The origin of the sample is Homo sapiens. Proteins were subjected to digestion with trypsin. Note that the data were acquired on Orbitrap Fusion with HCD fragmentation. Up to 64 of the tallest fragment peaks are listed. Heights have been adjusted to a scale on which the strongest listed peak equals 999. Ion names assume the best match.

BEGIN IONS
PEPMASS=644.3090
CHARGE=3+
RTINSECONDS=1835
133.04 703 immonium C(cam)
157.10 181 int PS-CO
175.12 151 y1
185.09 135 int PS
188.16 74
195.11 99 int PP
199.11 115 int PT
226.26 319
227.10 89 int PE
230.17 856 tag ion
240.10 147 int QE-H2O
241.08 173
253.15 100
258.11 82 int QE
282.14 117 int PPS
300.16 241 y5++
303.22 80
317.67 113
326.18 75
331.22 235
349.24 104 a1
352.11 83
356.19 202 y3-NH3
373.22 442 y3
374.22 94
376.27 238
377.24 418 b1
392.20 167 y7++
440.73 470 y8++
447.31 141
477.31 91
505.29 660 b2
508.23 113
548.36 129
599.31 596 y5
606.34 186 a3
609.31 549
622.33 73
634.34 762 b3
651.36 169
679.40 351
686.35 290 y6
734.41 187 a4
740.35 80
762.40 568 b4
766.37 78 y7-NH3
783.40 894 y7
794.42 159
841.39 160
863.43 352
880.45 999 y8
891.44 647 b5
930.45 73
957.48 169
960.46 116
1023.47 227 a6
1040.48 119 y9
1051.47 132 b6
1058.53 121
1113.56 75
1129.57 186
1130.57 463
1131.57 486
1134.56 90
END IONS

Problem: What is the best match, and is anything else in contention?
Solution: (tmt)-FQEQEC(cam)PPSPEPTR
Posterior probability: 99%
Other candidates: none

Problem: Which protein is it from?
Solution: Ras-related protein R-Ras2 (RRAS2, P62070), residues 178 to 191.

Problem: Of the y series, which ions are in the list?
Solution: y1, y3, y5, y6, y7, y8 and y9.

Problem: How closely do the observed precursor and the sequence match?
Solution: Computed m/z 644.3104, giving -2.2 ppm error.